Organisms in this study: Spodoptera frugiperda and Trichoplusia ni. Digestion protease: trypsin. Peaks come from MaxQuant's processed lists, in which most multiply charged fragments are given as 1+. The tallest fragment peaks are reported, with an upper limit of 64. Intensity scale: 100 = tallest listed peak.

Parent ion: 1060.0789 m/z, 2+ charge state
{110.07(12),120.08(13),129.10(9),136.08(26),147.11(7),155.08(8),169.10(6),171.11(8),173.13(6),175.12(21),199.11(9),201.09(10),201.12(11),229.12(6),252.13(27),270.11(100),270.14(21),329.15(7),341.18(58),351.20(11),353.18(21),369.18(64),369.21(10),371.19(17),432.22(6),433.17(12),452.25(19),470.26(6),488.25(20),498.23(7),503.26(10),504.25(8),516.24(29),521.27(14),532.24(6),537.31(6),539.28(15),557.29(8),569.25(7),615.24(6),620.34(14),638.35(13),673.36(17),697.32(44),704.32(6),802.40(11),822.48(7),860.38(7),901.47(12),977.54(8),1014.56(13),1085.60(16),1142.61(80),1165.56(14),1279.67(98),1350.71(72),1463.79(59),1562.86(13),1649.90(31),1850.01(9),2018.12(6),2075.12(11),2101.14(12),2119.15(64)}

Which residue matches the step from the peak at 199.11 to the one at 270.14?
Peak-to-peak difference 71.03; matches alanine (A), residue mass 71.04.

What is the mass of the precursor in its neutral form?
Neutral mass = 2 × (m/z − 1.00728) = 2118.143 Da.

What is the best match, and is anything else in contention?
TPATVSVLAHGALVEAVAAGER - 99%

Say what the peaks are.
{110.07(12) imm H,120.08(13) ?,129.10(9) ?,136.08(26) ?,147.11(7) ?,155.08(8) ?,169.10(6) int(PA),171.11(8) a2,173.13(6) int(TV-CO),175.12(21) y1,199.11(9) b2,201.09(10) int(EA),201.12(11) int(TV),229.12(6) int(VE),252.13(27) b3-H2O,270.11(100) ?,270.14(21) b3,329.15(7) int(AAGE),341.18(58) ?,351.20(11) ?,353.18(21) b4-H2O,369.18(64) ?,369.21(10) int(PATV),371.19(17) b4,432.22(6) y4,433.17(12) ?,452.25(19) b5-H2O,470.26(6) b5,488.25(20) ?,498.23(7) ?,503.26(10) y5,504.25(8) ?,516.24(29) ?,521.27(14) ?,532.24(6) ?,537.31(6) ?,539.28(15) b6-H2O,557.29(8) b6,569.25(7) ?,615.24(6) ?,620.34(14) ?,638.35(13) b7-H2O,673.36(17) y7,697.32(44) ?,704.32(6) ?,802.40(11) y8,822.48(7) b9-H2O,860.38(7) ?,901.47(12) y9,977.54(8) b10,1014.56(13) y10,1085.60(16) y11,1142.61(80) y12,1165.56(14) ?,1279.67(98) y13,1350.71(72) y14,1463.79(59) y15,1562.86(13) y16,1649.90(31) y17,1850.01(9) y19,2018.12(6) ?,2075.12(11) ?,2101.14(12) ?,2119.15(64) parent}

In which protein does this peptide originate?
DNA replication licensing factor MCM4 (LOC118266401, A0A9R0DQ08, Spodoptera frugiperda), residues 363 to 384 (shared; other genes: 1).

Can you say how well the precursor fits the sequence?
The calculated m/z comes out at 1060.0789, for an error of 0.0 ppm.

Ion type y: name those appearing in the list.
y1, y4, y5, y7, y8, y9, y10, y11, y12, y13, y14, y15, y16, y17 and y19.